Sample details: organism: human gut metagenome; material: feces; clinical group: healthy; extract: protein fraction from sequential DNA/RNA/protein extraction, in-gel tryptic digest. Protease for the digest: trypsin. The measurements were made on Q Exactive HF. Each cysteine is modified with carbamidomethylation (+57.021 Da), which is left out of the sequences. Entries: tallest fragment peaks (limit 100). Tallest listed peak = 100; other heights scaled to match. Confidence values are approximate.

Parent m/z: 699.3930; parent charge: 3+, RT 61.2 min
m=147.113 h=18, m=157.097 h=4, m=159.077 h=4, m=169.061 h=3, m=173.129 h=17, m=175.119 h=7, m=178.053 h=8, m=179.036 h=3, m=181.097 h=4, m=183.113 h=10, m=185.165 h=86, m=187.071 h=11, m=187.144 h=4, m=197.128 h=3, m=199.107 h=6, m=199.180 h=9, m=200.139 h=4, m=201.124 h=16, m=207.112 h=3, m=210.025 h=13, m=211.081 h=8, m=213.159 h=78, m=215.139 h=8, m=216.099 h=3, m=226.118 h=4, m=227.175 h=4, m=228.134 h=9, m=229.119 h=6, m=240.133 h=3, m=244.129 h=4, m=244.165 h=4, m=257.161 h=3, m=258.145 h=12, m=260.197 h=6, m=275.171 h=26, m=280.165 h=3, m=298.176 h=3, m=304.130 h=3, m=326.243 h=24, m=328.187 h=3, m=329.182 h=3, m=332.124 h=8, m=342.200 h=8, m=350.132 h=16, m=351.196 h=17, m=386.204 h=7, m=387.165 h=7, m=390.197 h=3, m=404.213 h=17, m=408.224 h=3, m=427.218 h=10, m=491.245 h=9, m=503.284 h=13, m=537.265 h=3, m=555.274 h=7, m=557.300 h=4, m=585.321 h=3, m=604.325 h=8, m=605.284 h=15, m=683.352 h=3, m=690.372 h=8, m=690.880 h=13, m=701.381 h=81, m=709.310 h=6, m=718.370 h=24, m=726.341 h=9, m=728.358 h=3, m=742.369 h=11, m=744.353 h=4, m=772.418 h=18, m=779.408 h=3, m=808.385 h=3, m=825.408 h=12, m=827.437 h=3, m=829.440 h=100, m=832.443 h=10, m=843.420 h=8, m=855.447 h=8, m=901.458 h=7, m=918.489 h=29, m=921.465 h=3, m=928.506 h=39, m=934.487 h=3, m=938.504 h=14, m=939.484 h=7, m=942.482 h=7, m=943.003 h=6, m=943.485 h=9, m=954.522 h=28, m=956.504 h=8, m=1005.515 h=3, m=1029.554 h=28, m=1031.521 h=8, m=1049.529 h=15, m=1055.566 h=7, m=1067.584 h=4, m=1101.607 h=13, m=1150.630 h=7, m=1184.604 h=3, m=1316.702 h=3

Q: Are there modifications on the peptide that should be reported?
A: No.

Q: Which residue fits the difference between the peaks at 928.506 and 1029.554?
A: A difference of 101.048 is observed; it matches threonine (T), residue mass 101.048.

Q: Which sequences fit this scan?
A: VLLVDKDGNITVGAPTVEGAK [very high, 99%]

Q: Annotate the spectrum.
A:
y9 829.440
a2 185.165
y7 701.381
b2 213.159
y10 928.506
b9 954.522
y11 1029.554
y3 275.171
b3 326.243
y1 147.113
y8 772.418
y7++ 351.196
y4 404.213
y2-NH3 201.124
y5 503.284
y3-NH3 258.145
int EG 187.071
int PTVE 427.218
int NI 228.134
int LL-CO 199.180
y6 604.325
int IT 215.139
int PTVEGA 555.274
y4-H2O 386.204
int PT 199.107
int VE 229.119
int GAP 226.118
int DK 244.129
int EG-CO 159.077
int LL 227.175
int PT-H2O 181.097
int VG 157.097
int IT-CO 187.144
y2-H2O 200.139
int PTV-H2O 280.165
int NIT 329.182
int PTV 298.176
y3-H2O 257.161
int LVD 328.187
int IT-H2O 197.128
int EG-H2O 169.061

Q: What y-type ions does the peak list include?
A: y1, y3, y4, y5, y6, y7, y8, y9, y10 and y11.

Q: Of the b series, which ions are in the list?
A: b2, b3 and b9.

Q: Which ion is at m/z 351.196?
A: Identity of m/z 351.196: y7++ - the last 7 residues (PTVEGAK), charge 2+.